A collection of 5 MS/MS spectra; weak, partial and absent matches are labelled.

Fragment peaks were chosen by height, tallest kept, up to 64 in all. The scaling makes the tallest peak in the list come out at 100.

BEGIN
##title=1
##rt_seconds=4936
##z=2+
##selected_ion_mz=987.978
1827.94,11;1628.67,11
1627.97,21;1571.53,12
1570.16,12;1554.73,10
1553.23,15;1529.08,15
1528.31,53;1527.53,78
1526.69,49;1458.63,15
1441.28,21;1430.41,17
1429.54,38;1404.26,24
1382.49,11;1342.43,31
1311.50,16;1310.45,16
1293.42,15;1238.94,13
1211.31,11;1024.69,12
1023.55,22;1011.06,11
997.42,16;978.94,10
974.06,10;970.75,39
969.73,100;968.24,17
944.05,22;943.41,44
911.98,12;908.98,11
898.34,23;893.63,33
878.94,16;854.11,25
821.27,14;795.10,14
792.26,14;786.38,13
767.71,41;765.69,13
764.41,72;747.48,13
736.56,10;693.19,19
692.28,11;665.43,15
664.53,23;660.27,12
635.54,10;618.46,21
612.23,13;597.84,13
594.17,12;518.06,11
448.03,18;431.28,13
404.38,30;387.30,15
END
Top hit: no confident match
Measured neutral mass: 1973.941 Da

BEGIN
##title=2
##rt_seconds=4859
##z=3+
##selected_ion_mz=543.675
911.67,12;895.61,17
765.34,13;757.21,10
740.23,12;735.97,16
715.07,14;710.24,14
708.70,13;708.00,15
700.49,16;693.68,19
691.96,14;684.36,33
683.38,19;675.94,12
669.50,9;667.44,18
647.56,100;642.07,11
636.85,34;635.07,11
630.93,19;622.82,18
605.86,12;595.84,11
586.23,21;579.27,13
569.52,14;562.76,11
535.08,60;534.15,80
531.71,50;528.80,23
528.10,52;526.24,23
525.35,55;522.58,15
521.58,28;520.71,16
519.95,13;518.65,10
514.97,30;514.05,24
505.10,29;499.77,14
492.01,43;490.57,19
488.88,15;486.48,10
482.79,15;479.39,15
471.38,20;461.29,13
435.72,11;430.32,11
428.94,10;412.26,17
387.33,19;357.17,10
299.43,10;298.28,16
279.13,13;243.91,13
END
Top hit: no peptide assigned
Measured neutral mass: 1628.003 Da

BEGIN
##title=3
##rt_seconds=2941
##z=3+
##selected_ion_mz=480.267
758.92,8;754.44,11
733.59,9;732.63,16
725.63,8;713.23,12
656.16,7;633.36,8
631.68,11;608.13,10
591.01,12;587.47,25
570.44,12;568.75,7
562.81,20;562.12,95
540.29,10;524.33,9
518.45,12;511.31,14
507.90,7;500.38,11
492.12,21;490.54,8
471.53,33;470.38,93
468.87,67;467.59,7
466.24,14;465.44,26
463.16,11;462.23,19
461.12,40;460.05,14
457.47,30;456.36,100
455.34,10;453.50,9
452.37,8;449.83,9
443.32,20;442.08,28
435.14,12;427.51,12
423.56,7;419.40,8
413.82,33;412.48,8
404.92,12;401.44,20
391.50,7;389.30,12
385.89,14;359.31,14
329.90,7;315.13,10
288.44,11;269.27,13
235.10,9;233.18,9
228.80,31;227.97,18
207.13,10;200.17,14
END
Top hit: no peptide assigned
Measured neutral mass: 1437.779 Da

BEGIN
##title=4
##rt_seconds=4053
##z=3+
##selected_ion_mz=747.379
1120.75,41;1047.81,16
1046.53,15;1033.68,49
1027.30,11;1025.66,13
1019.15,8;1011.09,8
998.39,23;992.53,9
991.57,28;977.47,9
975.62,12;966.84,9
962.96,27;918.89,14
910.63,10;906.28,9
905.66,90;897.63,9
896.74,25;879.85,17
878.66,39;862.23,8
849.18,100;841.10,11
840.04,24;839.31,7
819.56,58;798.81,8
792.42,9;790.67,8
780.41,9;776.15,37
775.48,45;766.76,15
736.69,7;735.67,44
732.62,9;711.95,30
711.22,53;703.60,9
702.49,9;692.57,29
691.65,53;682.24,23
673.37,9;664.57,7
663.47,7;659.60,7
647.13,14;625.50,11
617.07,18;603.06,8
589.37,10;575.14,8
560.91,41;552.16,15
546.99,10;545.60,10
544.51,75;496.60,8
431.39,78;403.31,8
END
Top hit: TTEAAESETSLTQYLLAAGKR
Estimated confidence: unlikely, 30%
Measured neutral mass: 2239.115 Da
Assigned peaks:
- 403.31: b4
- 431.39: y4
- 546.99: y15+++
- 552.16: b11-H2O++ or y10-H2O++
- 560.91: b11++ or y10++
- 776.15: y14++
- 819.56: b8 or y15++
- 896.74: b17-H2O++
- 905.66: b17++
- 1033.68: b20++
- 1120.75: y10

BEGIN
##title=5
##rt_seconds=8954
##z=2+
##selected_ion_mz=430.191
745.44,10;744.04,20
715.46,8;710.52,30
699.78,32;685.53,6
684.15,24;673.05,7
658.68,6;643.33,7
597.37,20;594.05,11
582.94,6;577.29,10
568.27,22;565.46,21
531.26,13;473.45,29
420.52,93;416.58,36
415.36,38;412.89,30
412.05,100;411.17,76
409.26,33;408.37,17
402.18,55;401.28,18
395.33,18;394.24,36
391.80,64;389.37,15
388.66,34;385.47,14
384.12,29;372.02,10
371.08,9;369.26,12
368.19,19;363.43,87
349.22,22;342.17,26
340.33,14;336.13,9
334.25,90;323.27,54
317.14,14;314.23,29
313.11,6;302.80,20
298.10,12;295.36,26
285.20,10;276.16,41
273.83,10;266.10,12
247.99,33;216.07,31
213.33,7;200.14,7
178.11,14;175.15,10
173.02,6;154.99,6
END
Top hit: C[+71.0371]STGYEK as its M+1 isotope
Estimated confidence: unlikely, 35%
Measured neutral mass: 858.367 Da (M+1 peak)
Assigned peaks:
- 276.16: y2
- 363.43: b3
- 597.37: y5

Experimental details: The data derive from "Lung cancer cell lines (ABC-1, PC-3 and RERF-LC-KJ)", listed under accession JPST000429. Organism of origin: Homo sapiens. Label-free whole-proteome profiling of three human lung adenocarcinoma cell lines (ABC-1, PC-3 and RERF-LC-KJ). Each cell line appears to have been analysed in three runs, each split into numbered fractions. Digested with trypsin. Setup: LTQ Orbitrap, CID. MS2 resolution: low (0.5 m/z tolerance).